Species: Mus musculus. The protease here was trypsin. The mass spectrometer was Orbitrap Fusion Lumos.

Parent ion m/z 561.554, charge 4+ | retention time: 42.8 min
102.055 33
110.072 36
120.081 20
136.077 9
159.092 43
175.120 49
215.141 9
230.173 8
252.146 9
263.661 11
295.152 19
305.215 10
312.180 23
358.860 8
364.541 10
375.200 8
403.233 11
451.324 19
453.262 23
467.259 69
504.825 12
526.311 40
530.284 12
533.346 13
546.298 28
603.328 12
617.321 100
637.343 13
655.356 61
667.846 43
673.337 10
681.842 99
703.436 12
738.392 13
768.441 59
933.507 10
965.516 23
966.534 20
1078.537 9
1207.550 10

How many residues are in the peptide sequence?
It contains 15 residues.

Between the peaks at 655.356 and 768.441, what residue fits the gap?
A difference of 113.085 is observed; it matches leucine or isoleucine (L/I), residue mass 113.084.

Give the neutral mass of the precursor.
A neutral mass of 2242.187 Da follows from (m/z − 1.00728) × 4.

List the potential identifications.
[+304.2071]-RQESQWNELLETLHR
Probability: 0.99
Other possibilities: none

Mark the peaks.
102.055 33 imm(E)
110.072 36 imm(H)
120.081 20 unassigned
136.077 9 unassigned
159.092 43 imm(W)
175.120 49 y1
215.141 9 int. TL
230.173 8 unassigned
252.146 9 unassigned
263.661 11 y4²⁺
295.152 19 y2-NH3
305.215 10 intact tag
312.180 23 y2
358.860 8 unassigned
364.541 10 unassigned
375.200 8 unassigned
403.233 11 b4²⁺
451.324 19 unassigned
453.262 23 unassigned
467.259 69 b5²⁺
504.825 12 unassigned
526.311 40 y4
530.284 12 unassigned
533.346 13 unassigned
546.298 28 unassigned
603.328 12 unassigned
617.321 100 b7²⁺
637.343 13 y5-H2O
655.356 61 y5
667.846 43 unassigned
673.337 10 b8-NH3²⁺
681.842 99 b8²⁺
703.436 12 unassigned
738.392 13 b9²⁺
768.441 59 y6
933.507 10 b5
965.516 23 unassigned
966.534 20 unassigned
1078.537 9 unassigned
1207.550 10 unassigned

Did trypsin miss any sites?
missed=1; after R1.

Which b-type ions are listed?
b4, b5, b7, b8 and b9.

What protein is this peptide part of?
DENN domain-containing protein 1A (Dennd1a, Q8K382), residues 123 to 137 (other genes whose proteins hold it: 1).

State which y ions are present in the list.
y1, y2, y4, y5 and y6.